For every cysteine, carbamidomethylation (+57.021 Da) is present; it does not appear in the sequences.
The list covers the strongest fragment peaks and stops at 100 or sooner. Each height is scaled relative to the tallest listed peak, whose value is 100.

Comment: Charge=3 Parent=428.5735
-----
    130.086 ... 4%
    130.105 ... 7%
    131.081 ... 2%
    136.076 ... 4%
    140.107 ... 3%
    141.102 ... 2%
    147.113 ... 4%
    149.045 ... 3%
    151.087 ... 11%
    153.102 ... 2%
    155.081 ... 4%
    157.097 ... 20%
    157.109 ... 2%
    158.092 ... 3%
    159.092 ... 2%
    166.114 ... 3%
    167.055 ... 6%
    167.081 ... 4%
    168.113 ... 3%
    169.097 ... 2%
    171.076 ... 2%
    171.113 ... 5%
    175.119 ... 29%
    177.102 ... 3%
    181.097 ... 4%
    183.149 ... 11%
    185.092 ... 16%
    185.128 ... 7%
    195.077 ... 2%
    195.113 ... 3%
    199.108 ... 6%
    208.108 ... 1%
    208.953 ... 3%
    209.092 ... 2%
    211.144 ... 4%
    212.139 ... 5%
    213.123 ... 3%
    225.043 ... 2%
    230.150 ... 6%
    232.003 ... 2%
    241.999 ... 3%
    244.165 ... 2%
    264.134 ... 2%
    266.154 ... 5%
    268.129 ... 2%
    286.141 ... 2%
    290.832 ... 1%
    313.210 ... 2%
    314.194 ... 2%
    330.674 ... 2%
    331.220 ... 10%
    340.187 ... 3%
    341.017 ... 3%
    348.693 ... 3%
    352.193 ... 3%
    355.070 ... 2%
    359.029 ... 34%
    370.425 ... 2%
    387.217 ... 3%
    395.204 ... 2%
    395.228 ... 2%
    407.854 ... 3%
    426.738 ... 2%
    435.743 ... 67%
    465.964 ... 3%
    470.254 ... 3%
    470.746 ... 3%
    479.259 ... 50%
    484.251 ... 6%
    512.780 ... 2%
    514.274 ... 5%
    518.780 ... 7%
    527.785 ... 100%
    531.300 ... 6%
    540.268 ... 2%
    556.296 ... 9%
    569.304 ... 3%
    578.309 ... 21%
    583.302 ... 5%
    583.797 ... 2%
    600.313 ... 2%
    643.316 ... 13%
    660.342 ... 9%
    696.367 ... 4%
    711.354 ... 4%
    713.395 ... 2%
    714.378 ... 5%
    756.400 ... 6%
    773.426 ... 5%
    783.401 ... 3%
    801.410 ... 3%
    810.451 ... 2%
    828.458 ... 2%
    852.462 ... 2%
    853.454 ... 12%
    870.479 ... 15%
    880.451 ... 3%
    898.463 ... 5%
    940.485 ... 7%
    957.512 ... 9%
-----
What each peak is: 157.097 internal PS-CO, 157.109 y(1)-H2O, 158.092 y(1)-NH3, 166.114 y(2)++, 167.081 internal PS-H2O, 175.119 y(1), 183.149 internal PI-CO, 185.092 internal PS, 199.108 b(4)-NH3++, 211.144 internal PI, 212.139 b(2)-H2O, 213.123 b(2)-NH3, 230.150 b(2), 266.154 y(4)++, 268.129 internal TPS-H2O, 286.141 internal TPS, 313.210 y(2)-H2O, 314.194 y(2)-NH3, 330.674 y(5)++, 331.220 y(2), 340.187 internal PIE, 352.193 y(9)+++, 387.217 y(6)++, 395.228 internal PSPI, 426.738 y(7)-H2O++, 435.743 y(7)++, 470.254 y(8)-H2O++, 470.746 y(8)-NH3++, 479.259 y(8)++, 514.274 y(4)-NH3, 518.780 y(9)-H2O++, 527.785 y(9)++, 531.300 y(4), 540.268 internal PIEAE, 569.304 y(10)-H2O++, 578.309 y(10)++, 643.316 y(5)-NH3, 660.342 y(5), 696.367 internal PIEAER, 756.400 y(6)-NH3, 773.426 y(6), 852.462 y(7)-H2O, 853.454 y(7)-NH3, 870.479 y(7), 940.485 y(8)-NH3, 957.512 y(8)
Suggested sequence: KTPSPIEAERR, 0.99
Mods: none
Calculated monoisotopic mass: 1282.6993 Da
Precursor error: -0.5 ppm
Share of listed intensity explained: 70%
Bonds covered: 9 of 10
Organism: Homo sapiens
Measured neutral mass: 1282.699 Da
Residues the ladder does not order: A8-E9

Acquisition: Sample source (organism): Homo sapiens. Sample conditions: clinical group: histologically normal; time: fetal; material: heart; extract: SDS-PAGE gel protein fractionation; method: gel fractionation, LTQ Orbitrap Velos; fraction: 03. Peptides were generated by digestion with trypsin. The peptide ions were fragmented by HCD.